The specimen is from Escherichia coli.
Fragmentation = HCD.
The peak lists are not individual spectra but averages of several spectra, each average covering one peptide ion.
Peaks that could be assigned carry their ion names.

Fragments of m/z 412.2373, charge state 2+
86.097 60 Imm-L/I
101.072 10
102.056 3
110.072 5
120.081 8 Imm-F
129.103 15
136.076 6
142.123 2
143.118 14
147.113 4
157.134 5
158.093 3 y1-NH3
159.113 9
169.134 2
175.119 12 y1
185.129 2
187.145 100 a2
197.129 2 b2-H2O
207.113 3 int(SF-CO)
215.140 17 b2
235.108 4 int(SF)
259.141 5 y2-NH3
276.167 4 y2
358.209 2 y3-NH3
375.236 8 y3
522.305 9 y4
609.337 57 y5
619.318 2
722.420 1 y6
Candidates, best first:
1. TLSFVTR	high
Chemical formula: C37H62N10O11 | Intensity explained: 79% | Backbone bonds with an ion: 6 of 6 | From protein: Protein nucleotidyltransferase SelO (selO, P77649) | Protein positions: 2-8 | Order not fixed by the main ion series: none